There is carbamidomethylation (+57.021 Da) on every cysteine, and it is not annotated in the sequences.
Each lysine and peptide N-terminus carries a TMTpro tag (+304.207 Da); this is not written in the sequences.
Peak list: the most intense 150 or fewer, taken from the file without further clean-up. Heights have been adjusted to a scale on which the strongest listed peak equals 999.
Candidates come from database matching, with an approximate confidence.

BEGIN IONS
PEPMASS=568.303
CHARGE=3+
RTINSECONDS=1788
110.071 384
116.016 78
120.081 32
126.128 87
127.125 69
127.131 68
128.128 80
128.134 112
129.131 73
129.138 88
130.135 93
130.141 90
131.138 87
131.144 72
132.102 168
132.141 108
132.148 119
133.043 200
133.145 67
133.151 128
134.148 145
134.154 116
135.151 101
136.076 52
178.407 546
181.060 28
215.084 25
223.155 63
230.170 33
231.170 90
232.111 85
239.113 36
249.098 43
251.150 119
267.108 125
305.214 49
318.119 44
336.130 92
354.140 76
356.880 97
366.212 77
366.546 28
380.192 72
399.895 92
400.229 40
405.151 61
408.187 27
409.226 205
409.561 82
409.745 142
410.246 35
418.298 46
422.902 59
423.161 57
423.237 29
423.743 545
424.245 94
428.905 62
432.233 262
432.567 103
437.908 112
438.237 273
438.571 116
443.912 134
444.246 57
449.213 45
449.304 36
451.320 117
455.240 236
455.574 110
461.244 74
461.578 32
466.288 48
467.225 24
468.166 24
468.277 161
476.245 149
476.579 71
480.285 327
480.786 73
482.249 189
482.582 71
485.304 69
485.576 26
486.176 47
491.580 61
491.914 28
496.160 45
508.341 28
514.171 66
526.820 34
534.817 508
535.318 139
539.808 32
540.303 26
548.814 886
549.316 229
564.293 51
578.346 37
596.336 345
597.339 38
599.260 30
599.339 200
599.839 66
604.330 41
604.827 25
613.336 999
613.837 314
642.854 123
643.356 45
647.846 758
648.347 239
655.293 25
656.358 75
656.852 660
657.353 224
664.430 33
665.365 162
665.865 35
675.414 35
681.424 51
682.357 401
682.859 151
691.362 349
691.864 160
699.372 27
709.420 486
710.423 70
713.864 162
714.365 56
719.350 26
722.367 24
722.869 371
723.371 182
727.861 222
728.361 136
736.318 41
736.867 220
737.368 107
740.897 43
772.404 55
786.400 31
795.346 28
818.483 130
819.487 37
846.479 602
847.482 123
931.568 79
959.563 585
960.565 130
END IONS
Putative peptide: YQLHLHESCVL (firm)
Elemental formula: C70[13C]7H120N18[15N]2O21S | Monoisotopic mass: 1701.8833 Da | Neutral mass: 1701.887 Da
Annotated peaks:
* 110.071 = imm H
* 126.128 = reporter ion
* 127.125 = reporter ion
* 127.131 = reporter ion
* 128.128 = reporter ion
* 128.134 = reporter ion
* 129.131 = reporter ion
* 129.138 = reporter ion
* 130.135 = reporter ion
* 130.141 = reporter ion
* 131.138 = reporter ion
* 131.144 = reporter ion
* 132.141 = reporter ion
* 132.148 = reporter ion
* 133.043 = imm C(cam)
* 133.145 = reporter ion
* 133.151 = reporter ion
* 134.148 = reporter ion
* 134.154 = reporter ion
* 135.151 = reporter ion
* 136.076 = imm Y
* 223.155 = int LH-CO
* 231.170 = y2
* 239.113 = int HE-CO
* 249.098 = int HE-H2O
* 251.150 = int LH
* 267.108 = int HE
* 305.214 = tag ion
* 336.130 = int HES-H2O
* 354.140 = int HES
* 380.192 = int LHE
* 423.743 = b4 2+
* 424.245 = b4 2+ isotope
* 467.225 = int LHES
* 468.277 = b1
* 480.285 = b5 2+
* 480.786 = b5 2+ isotope
* 514.171 = int HESC
* 539.808 = b6-H2O 2+
* 548.814 = b6 2+
* 549.316 = b6 2+ isotope
* 596.336 = b2
* 597.339 = b2 isotope
* 604.330 = b7-H2O 2+
* 604.827 = b7-H2O 2+ isotope
* 613.336 = b7 2+
* 613.837 = b7 2+ isotope
* 647.846 = b8-H2O 2+
* 648.347 = b8-H2O 2+ isotope
* 656.852 = b8 2+
* 657.353 = b8 2+ isotope
* 681.424 = a3
* 709.420 = b3
* 710.423 = b3 isotope
* 727.861 = b9-H2O 2+
* 728.361 = b9-H2O 2+ isotope
* 736.867 = b9 2+
* 737.368 = b9 2+ isotope
* 786.400 = b10 2+
* 818.483 = a4
* 819.487 = a4 isotope
* 846.479 = b4
* 847.482 = b4 isotope
* 931.568 = a5
* 959.563 = b5
* 960.565 = b5 isotope

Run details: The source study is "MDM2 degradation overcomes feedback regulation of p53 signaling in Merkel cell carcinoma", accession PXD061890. Biological source: Homo sapiens. Cleaved with trypsin. MS2 spectra: HCD, acquired on Orbitrap Fusion Lumos.